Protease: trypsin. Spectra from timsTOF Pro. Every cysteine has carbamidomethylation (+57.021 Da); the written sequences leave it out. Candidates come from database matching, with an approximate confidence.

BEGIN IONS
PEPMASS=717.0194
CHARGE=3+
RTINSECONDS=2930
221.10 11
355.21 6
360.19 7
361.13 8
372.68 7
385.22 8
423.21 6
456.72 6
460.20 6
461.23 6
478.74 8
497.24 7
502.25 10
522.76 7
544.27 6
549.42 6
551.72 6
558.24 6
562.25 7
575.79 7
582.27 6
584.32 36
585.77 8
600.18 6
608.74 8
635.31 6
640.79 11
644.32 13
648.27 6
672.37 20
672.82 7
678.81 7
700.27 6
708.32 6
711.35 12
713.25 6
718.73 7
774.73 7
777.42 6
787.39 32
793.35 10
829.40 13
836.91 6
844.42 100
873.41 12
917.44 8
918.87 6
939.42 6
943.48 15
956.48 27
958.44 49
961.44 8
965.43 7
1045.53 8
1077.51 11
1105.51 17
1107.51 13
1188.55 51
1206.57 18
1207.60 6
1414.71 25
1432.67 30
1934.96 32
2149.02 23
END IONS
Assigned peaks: [(385.22, "y3 +THK"), (672.37, "y6 +STV"), (787.39, "y7 +D"), (844.42, "y8 +G"), (943.48, "y9 +V"), (522.76, "y10++ +T"), (917.44, "y16++"), (1934.96, "y17 +T"), (829.40, "b7"), (958.44, "b8 +E"), (1105.51, "b9 +F"), (1206.57, "b10 +T"), (1188.55, "b10-H2O"), (644.32, "b11-H2O++"), (672.82, "b12-H2O++"), (1077.51, "a9"), (2149.02, "precursor"), (361.13, "GDST internal")]
ID: DVTLREDEFTVGDSTVTHK
Reliability: very strong, 99%
Modifications: none; Formula: C91H145N25O35; Precursor error: +1.3 ppm; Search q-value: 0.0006